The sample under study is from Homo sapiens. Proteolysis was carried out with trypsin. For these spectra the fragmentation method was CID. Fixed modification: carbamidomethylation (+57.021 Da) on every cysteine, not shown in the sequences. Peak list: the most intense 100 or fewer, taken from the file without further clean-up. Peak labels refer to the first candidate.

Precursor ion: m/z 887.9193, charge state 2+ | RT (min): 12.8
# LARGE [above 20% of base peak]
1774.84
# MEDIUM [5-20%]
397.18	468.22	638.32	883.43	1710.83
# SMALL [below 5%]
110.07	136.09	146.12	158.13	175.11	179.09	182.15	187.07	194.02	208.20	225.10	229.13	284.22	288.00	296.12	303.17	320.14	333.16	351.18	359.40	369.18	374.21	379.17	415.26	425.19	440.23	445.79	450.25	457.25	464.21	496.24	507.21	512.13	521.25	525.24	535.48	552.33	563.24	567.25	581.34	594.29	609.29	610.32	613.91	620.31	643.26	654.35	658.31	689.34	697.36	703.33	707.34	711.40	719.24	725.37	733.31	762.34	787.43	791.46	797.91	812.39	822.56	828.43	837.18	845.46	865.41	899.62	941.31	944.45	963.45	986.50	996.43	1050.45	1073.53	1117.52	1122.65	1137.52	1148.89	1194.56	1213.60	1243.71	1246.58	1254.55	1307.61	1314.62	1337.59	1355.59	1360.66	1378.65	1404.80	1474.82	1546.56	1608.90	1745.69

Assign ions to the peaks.
303.17 -> y2 +QR, 374.21 -> y3 +A, 521.25 -> y4 +M[+15.9949], 658.31 -> y5 +H, 963.45 -> y8 +APH, 1137.52 -> y10 +SS, 1307.61 -> y12 +GL, 1378.65 -> y13 +A, 397.18 -> b4, 468.22 -> b5 +A, 525.24 -> b6 +G, 638.32 -> b7 +L, 812.39 -> b9 +SS, 883.43 -> b10 +A, 1117.52 -> b12 +PH, 457.25 -> y4-CH4SO, 1360.66 -> y13-H2O, 379.17 -> b4-H2O, 620.31 -> b7-H2O, 707.34 -> b8-H2O, 865.41 -> b10-H2O, 369.18 -> a4, 1774.84 -> prec, 110.07 -> Imm-H

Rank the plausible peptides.
1) ATSHAGLSSAPHHM[+15.9949]AQR 99%

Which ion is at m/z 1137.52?
m/z 1137.52: y10, the last 10 residues (SSAPHHMAQR), charge 1+.

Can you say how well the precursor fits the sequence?
The expected m/z is 887.9237, making the error -5.0 ppm.

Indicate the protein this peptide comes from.
Ankyrin repeat domain-containing protein 55 (ANKRD55, Q3KP44), residues 453 to 469.

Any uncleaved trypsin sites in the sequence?
No.